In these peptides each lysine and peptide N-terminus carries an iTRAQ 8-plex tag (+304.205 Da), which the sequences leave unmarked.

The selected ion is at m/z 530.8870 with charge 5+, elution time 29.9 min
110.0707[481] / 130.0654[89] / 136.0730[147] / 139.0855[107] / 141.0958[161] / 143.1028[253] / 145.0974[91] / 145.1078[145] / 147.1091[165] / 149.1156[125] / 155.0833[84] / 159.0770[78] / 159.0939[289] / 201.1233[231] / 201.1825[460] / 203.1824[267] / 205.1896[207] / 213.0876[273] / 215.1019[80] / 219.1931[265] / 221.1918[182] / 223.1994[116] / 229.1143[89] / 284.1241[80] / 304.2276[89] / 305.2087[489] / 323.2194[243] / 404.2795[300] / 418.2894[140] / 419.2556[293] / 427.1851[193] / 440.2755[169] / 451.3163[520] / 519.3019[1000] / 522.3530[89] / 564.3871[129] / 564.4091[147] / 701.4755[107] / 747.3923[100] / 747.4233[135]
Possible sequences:
- VDIDAPDVDVHGPEWHLK (probable)
Mods: only the fixed ones
Monoisotopic mass: 2649.4012 Da
Precursor error: -1.0 ppm
Share of listed intensity explained: 40%
Cleavages seen: 5 of 17
Protein: AHNAK nucleoprotein (AHNAK, A0ABI8ARF9)
Residues: 2012-2029
Observed mass: 2649.399 Da
Residues whose order the peaks leave open: I3-D4, A5-H16
Annotation: 110.0707 H immonium | 159.0939 W immonium | 284.1241 int(DAP) | 305.2087 whole tag | 404.2795 b_1 | 451.3163 y_1 | 519.3019 b_2 | 564.4091 y_2 | 747.4233 b_4

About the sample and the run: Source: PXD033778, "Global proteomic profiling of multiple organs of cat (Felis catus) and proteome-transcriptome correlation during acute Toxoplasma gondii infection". Sample: Felis catus. The sample: time: 7 days post-infection. The digestion used trypsin. MS used: TripleTOF 5600.